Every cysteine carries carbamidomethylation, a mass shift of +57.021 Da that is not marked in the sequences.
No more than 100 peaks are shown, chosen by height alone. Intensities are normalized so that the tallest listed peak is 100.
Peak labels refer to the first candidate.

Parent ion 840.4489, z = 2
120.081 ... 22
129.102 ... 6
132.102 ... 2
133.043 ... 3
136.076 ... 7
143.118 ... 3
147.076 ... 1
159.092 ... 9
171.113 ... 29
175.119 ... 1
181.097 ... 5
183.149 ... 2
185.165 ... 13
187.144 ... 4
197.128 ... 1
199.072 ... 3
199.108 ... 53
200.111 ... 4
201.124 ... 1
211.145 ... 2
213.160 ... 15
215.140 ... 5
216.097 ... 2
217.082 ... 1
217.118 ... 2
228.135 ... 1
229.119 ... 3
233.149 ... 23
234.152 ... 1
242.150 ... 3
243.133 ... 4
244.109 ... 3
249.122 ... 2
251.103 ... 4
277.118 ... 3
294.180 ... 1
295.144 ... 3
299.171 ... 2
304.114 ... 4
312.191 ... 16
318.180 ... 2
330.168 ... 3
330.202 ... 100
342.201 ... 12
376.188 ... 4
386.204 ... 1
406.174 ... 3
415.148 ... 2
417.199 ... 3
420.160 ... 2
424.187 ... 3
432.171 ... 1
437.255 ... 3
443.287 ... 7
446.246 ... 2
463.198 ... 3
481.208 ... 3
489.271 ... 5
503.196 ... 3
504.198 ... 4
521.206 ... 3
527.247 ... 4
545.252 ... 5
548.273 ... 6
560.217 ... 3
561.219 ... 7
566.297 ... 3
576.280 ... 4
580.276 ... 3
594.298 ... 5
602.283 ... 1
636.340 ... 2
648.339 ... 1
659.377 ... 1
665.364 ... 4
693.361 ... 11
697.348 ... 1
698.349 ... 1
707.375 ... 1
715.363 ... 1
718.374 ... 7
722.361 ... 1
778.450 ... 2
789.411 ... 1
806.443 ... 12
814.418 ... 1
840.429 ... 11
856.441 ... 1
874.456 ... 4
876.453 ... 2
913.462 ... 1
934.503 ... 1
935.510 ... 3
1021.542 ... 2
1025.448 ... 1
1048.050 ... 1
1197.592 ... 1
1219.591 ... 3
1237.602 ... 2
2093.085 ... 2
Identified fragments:
132.102 → y(1) +I
233.149 → y(2) +T
330.202 → y(3) +P
443.287 → y(4) +L
874.456 → y(8)
213.160 → b(2) +IV
342.201 → b(3) +E
489.271 → b(4) +F
636.340 → b(5) +F
693.361 → b(6) +G
806.443 → b(7) +I
934.503 → b(8) +Q
1021.542 → b(9) +S
1237.602 → b(11) +SE
215.140 → y(2)-H2O
312.191 → y(3)-H2O
856.441 → y(8)-H2O
1219.591 → b(11)-H2O
185.165 → a(2)
665.364 → a(6)
778.450 → a(7)
143.118 → int(GI-CO)
171.113 → int(GI)
181.097 → int(PT-H2O)
183.149 → int(LP-CO)
199.072 → int(SE-H2O)
199.108 → int(PT)
201.124 → int(VE-CO)
211.145 → int(LP)
216.097 → int(QS)
217.082 → int(SE)
229.119 → int(VE)
242.150 → int(IQ)
243.133 → int(EL)
249.122 → int(EF-CO)
277.118 → int(EF)
295.144 → int(FF)
299.171 → int(GIQ)
304.114 → int(SSE)
318.180 → int(FGI)
330.168 → int(SEL)
376.188 → int(VEF)
386.204 → int(GIQS)
406.174 → int(EFF-H2O)
417.199 → int(SSEL)
424.187 → int(EFF)
432.171 → int(QSSE)
481.208 → int(EFFG)
120.081 → Imm-F
200.111 → int(PT) M+1
234.152 → y(2) M+1
Sequence: IVEFFGIQSSELPTI
Confidence in the match: 99%
Next best: n/a
Modified residues: none; Theoretical neutral mass: 1678.8818 Da; Precursor mass error: +0.9 ppm; Intensity explained: 74%; Bonds covered: 12 of 14; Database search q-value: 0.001; Neutral mass: 1678.883 Da; Peptide ends: one end was not made by the enzyme; Residues the ladder does not order: I1-V2, S10-E11

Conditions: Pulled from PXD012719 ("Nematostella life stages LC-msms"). The sample was prepared from Nematostella vectensis. Protease: trypsin. The peptides were measured on Q Exactive. Fragments with a clear isotope pattern were recalculated as singly charged ions.